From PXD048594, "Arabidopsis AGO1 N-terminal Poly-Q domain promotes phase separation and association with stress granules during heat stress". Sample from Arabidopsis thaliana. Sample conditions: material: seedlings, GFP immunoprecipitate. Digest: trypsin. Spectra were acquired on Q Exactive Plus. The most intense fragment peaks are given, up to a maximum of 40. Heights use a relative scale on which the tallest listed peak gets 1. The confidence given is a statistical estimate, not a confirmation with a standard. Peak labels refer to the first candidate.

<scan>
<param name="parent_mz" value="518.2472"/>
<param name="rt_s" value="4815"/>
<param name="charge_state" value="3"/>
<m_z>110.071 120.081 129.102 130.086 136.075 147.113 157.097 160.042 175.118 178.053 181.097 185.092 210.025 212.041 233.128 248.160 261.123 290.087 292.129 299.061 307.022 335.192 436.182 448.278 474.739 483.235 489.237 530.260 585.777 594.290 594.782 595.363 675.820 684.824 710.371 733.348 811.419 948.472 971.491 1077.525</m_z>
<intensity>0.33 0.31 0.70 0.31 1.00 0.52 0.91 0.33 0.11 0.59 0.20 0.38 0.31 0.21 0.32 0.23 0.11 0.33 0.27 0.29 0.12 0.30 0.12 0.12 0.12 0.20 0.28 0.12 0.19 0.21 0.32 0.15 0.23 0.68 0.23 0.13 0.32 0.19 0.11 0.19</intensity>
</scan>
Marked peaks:
y1 +K: 147.113
y2 +T: 248.160
y3 +S: 335.192
y4 +L: 448.278
y6 +DF: 710.371
y7 +T: 811.419
y8 +H: 948.472
y8^2+: 474.739
y9 +E: 1077.525
y11^2+ +YQ: 684.824
y12^2+ +P: 733.348
y12^3+: 489.237
b2 +SP: 185.092
y1-18: 129.102
y1-17: 130.086
y9-18^2+: 530.260
y10-18^2+: 594.290
y10-17^2+: 594.782
y11-18^2+: 675.820
a2: 157.097
PY-28 internal: 233.128
PY internal: 261.123
YQ internal: 292.129
imm. H: 110.071
imm. F: 120.081
imm. Y: 136.075
Best hit: SPYQEHTDFLSTK, confident
PTMs: none
Precursor mass error: -0.5 ppm
Explained intensity: 73%
Cleavages seen: 10 of 12
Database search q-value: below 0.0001
Observed mass: 1551.720 Da